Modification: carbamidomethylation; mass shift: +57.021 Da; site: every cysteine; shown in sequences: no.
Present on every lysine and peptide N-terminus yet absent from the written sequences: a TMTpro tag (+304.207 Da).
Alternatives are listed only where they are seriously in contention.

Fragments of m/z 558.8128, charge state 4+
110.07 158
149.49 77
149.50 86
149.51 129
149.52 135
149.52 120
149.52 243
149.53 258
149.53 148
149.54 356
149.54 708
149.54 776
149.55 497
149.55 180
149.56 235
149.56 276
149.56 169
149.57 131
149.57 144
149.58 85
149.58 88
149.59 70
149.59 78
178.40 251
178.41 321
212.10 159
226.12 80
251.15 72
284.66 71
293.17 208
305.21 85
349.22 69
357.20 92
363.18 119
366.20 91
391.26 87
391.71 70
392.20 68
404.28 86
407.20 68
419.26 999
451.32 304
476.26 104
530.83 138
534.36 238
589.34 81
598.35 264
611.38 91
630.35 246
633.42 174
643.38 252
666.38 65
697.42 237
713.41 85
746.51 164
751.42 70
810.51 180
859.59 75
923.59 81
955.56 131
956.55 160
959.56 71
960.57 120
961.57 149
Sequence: NPNTSEPQHLLVM(+15.99)K (confidence 0.99)
Modifications: oxidation on M13
Calculated monoisotopic mass: 2231.2229 Da
Explained intensity: 36%
Bond coverage: 10 of 13
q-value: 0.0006
Organism: Homo sapiens
Order not fixed by the main ion series: P2-N3, S5-E6, P7-Q8
Assigned peaks:
* 451.32 = y1
* 598.35 = y2
* 697.42 = y3
* 349.22 = y3(2+)
* 810.51 = y4
* 923.59 = y5
* 530.83 = y6(2+)
* 643.38 = y8(2+)
* 751.42 = y10(2+)
* 419.26 = b1
* 630.35 = b3
* 534.36 = y2-CH4SO
* 633.42 = y3-CH4SO
* 746.51 = y4-CH4SO
* 859.59 = y5-CH4SO
* 611.38 = y8-CH4SO(2+)
* 391.26 = a1
* 363.18 = int PQH
* 476.26 = int PQHL
* 589.34 = int PQHLL
* 110.07 = immonium H
* 305.21 = intact tag

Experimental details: Species of origin: Homo sapiens. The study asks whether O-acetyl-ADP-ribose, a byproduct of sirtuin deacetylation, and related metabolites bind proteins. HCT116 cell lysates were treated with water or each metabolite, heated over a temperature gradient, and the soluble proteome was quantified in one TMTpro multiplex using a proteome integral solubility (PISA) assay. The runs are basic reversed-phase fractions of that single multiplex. Recorded for this sample: strain: HCT116; material: cell lysate; extract: soluble fraction after 48-58 °C heat gradient; multiplexed treatments: water control, O-acetyl-ADP-ribose, ADP-ribose, nicotinamide, NAD, AMP (1 mM each). The digest was prepared with trypsin. The instrument in this experiment was Orbitrap Fusion Lumos; ions were fragmented by HCD.